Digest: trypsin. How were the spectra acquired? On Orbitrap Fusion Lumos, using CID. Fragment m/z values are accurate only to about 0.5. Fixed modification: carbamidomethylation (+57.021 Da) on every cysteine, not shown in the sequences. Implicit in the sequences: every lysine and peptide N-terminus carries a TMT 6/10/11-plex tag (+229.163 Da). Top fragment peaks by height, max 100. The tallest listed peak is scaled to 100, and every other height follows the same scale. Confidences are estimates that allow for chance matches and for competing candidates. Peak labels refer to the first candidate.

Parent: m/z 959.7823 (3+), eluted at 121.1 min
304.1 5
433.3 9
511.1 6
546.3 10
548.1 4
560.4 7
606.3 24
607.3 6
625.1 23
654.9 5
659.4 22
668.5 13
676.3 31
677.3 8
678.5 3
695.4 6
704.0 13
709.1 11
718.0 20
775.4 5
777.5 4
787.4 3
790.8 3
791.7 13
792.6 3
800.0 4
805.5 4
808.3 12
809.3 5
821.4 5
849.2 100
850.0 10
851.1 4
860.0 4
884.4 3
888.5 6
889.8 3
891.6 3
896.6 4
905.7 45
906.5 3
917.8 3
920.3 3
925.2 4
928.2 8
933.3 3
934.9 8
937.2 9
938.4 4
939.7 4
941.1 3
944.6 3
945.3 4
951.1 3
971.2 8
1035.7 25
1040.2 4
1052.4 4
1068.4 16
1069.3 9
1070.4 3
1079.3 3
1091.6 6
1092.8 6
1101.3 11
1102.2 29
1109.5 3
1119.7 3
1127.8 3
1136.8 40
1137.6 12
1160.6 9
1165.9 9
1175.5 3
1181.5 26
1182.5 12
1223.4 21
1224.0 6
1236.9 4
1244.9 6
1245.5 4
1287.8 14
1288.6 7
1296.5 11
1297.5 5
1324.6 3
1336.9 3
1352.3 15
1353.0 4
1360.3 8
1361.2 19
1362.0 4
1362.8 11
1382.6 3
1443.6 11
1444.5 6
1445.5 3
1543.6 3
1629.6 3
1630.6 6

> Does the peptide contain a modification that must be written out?
No reportable modification.

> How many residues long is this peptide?
Its length is 20 residues.

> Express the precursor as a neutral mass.
The value is 2876.325 Da, the product of (m/z − 1.00728) and 3.

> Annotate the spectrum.
y2 +ER 304.1; y3 +E 433.3; y4 +D 548.1; y6 +ME 808.3; y7 +E 937.2; y8 +M 1068.4; y9 +I 1181.5; y10 +D 1296.5; y11 +F 1443.6; y13 +SV 1629.6; y17^2 1136.8; b3 +CTD 606.3; b6 +KGV 1119.7; b6^2 560.4; b7^2 +E 625.1; b8^2 +S 668.5; b9^2 +V 718.0; b10^2 +F 791.7; b11^2 +D 849.2; b12^2 +I 905.7; b13^2 +M 971.2; b14^2 +E 1035.7; b15^2 +M 1101.3; b16^2 +E 1165.9; b17^2 +D 1223.4; b18^2 +E 1287.8; b19^2 +E 1352.3; b3 13C 607.3; y6 13C 809.3; y7 13C 938.4; y8 13C 1069.3; y9 13C 1182.5; y10 13C 1297.5; y11 13C 1444.5

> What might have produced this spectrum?
CTDKGVESVFDIMEMEDEER 99%

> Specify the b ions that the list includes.
b3, b6, b7, b8, b9, b10, b11, b12, b13, b14, b15, b16, b17, b18 and b19.

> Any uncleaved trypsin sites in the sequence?
The sequence shows 1: after K4.

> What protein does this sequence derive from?
U5 small nuclear ribonucleoprotein 200 kDa helicase (SNRNP200, O75643), residues 1974 to 1993.